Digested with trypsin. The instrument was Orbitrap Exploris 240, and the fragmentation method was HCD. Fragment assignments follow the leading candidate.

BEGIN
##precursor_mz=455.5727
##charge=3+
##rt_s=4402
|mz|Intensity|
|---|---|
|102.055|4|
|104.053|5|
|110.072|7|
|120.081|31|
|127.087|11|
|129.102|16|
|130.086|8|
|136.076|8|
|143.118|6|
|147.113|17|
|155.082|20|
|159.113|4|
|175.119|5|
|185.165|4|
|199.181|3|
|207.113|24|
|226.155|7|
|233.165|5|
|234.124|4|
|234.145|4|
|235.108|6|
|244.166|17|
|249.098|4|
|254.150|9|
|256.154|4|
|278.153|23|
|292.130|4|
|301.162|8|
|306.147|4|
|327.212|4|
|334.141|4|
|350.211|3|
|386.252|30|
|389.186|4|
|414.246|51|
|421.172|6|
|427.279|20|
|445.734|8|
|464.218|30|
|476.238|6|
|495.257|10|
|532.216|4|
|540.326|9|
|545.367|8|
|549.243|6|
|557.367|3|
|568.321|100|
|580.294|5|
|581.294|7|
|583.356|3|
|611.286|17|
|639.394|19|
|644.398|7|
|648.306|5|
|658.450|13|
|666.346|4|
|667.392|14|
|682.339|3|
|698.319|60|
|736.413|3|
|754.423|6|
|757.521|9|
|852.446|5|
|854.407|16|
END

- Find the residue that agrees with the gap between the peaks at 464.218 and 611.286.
  With a residue mass of 147.068, phenylalanine (F) matches the gap of 147.068.

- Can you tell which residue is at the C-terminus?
  Lysine, K.

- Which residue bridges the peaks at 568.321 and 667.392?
  The gap comes to 99.071. The residue that fits is valine (V), residue mass 99.068.

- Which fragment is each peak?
  102.055 = imm E, 104.053 = imm M, 120.081 = imm F, 127.087 = internal PG-CO, 129.102 = y1-H2O, 130.086 = y1-NH3, 147.113 = y1, 155.082 = internal PG, 207.113 = internal SF-CO, 235.108 = internal SF, 254.150 = internal PGV, 256.154 = b5 2+, 278.153 = y2, 292.130 = internal SFG, 301.162 = b3, 306.147 = y5 2+, 334.141 = internal FGE, 386.252 = a4, 389.186 = y3-H2O, 414.246 = b4, 421.172 = internal SFGE, 464.218 = y4, 476.238 = y9 2+, 540.326 = a6, 568.321 = b6, 611.286 = y5, 639.394 = a7, 667.392 = b7, 698.319 = y6, 736.413 = b8-H2O, 754.423 = b8, 854.407 = y8

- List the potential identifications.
  #1 RGSIPGVSFGEMK (very high, 99%)

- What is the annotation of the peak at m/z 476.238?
  mz=476.238; ion=y9 2+; description=the last 9 residues (PGVSFGEMK), charge 2+

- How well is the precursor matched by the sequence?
  The m/z should be 455.5712 in theory, so the error is +3.3 ppm.

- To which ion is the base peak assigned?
  m/z 568.321: b6, the first 6 residues (RGSIPG), charge 1+.

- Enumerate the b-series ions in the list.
  b3, b4, b5, b6, b7 and b8.